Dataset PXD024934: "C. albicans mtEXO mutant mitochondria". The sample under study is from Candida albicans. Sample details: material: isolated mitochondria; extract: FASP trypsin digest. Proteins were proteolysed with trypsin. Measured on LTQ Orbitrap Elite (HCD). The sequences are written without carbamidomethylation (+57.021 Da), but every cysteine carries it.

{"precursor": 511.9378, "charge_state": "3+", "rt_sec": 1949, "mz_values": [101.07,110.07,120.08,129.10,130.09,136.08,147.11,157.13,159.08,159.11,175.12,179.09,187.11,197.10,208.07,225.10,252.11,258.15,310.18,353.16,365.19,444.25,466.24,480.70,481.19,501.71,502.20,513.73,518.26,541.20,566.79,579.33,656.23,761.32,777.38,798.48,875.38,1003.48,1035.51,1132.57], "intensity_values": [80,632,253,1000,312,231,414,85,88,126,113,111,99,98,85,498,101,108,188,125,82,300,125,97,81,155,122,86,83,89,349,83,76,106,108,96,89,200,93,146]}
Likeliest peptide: VSSKPPSAANDAVYK (prob. 90%)
Elemental formula: C67H108N18O23 | Calculated monoisotopic mass: 1532.7835 Da | Bonds covered: 5 of 14 | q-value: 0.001 | Source protein: Squalene epoxidase ERG1 (ERG1, Q92206) | Residues: 265-279 | Termini: one end was not made by the enzyme | Residues whose order the peaks leave open: V1-S2, S3-K4, P6-V13
Explained peaks:
147.11	y1
310.18	y2
1035.51	y10
518.26	y10(2+)
1132.57	y11
566.79	y11(2+)
187.11	b2
129.10	y1-18
130.09	y1-17
159.11	a2
136.08	imm(Y)